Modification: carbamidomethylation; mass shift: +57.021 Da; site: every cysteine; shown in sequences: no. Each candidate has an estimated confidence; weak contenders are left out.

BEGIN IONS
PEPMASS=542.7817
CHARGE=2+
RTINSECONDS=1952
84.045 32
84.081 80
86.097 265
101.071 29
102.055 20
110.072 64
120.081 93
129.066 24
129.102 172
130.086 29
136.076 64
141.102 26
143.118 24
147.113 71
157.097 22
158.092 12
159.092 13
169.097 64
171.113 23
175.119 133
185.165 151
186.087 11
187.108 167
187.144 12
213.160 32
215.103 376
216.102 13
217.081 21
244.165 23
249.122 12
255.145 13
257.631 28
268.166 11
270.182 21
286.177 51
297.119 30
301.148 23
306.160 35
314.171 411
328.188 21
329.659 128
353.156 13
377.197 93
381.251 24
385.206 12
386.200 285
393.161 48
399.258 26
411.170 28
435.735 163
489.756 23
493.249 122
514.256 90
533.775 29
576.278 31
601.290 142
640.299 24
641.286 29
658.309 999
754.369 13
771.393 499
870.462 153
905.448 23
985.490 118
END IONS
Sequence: VDVIGSHAMR
Match probability: 0.99
Mods: none | Formula: C45H77N15O14S | Calculated mass: 1083.5495 Da | Matched intensity: 81% | Bonds covered: 9 of 9 | Measured neutral mass: 1083.549 Da | Order not fixed by the main ion series: none
Matched peaks:
imm(L/I)	86.10
imm(H)	110.07
internal IG-CO	143.12
y1-NH3	158.09
internal IG	171.11
y1	175.12
internal VI-CO	185.17
a2	187.11
internal VI	213.16
b2	215.10
internal VIG	270.18
a3	286.18
y5++	301.15
y2	306.16
b3	314.17
internal DVI	328.19
y6++	329.66
internal GSHA	353.16
y3	377.20
internal DVIG	385.21
y7++	386.20
y8++	435.74
y9++	493.25
y4	514.26
precursor-H2O++	533.78
y5	601.29
y6-H2O	640.30
y6-NH3	641.29
y6	658.31
y7-NH3	754.37
y7	771.39
y8	870.46
y9	985.49

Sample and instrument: Sample: Methylocystis hydrogenophila. Recorded for this sample: strain: SC2; material: cells. Digestion: trypsin. Instrument | Q Exactive.